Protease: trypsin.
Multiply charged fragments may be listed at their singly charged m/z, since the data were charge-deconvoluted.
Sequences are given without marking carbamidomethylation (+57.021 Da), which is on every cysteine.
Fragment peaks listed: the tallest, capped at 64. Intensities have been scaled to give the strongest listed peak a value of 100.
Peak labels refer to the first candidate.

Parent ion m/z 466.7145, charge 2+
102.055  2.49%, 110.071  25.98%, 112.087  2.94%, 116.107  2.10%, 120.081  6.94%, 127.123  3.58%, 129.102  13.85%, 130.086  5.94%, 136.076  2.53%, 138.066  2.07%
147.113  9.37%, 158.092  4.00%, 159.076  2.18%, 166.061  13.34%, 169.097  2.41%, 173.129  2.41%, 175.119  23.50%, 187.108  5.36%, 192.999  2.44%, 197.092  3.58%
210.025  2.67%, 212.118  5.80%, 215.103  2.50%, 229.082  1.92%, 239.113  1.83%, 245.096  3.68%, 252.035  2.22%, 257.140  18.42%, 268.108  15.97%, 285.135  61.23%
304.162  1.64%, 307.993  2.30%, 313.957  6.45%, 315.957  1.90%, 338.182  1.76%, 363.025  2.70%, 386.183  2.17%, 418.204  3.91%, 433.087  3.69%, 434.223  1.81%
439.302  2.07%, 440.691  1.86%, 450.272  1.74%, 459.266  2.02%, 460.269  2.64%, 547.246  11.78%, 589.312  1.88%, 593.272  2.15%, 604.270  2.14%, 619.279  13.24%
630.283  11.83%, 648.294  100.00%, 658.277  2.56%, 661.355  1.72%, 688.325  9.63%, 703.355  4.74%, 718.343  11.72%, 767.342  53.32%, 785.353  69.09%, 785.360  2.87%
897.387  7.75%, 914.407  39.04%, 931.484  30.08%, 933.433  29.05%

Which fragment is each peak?
ion	m/z
y1 +R	175.119
y2 +E	304.162
y3 +N	418.204
y4 +E	547.246
y5 +T	648.294
y6 +H	785.353
b2 +FH	285.135
b3 +T	386.183
y1-NH3	158.092
y5-H2O	630.283
y6-H2O	767.342
a2	257.140
internal-HT	239.113
imm E	102.055
imm H	110.071
imm R-NH3	112.087
imm F	120.081

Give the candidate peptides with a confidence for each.
FHTENER
Estimated confidence: near certain

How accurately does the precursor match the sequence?
Computed m/z 466.7147, giving -0.4 ppm error.